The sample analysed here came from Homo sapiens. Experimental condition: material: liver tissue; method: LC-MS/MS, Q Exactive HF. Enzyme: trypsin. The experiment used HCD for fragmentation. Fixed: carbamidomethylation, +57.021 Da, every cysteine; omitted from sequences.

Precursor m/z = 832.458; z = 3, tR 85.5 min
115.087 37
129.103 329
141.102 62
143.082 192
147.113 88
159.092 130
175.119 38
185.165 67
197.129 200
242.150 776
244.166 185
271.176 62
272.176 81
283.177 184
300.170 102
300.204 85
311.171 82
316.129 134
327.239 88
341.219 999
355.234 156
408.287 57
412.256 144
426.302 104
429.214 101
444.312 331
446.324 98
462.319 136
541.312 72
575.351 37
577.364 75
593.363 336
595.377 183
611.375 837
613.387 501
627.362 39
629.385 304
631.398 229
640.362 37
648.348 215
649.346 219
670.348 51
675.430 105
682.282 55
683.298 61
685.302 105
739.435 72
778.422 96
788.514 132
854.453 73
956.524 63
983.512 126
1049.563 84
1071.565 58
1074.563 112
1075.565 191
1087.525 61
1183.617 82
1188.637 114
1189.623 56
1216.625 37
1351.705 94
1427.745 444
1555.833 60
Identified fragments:
341.219  y3
242.150  b3
1427.745  y13
129.103  y1-H2O
143.082  b2
244.166  y2
355.234  b4
412.256  y4
159.092  imm. W
983.512  y9
429.214  internal LWE
778.422  y14++
327.239  a4
147.113  y1
1183.617  y11
854.453  y8
541.312  b5
739.435  y7
1555.833  y14
670.348  b6
115.087  a2
640.362  y6
Ranking:
- AAVLWEVK[Carbamyl]KPFSIEDVEVAPPK	fairly high, 95%
Explained intensity: 41%; Cleavages seen: 16 of 21; Source protein: All-trans-retinol dehydrogenase [NAD(+)] ADH1B (ADH1B, P00325); Location: 12-33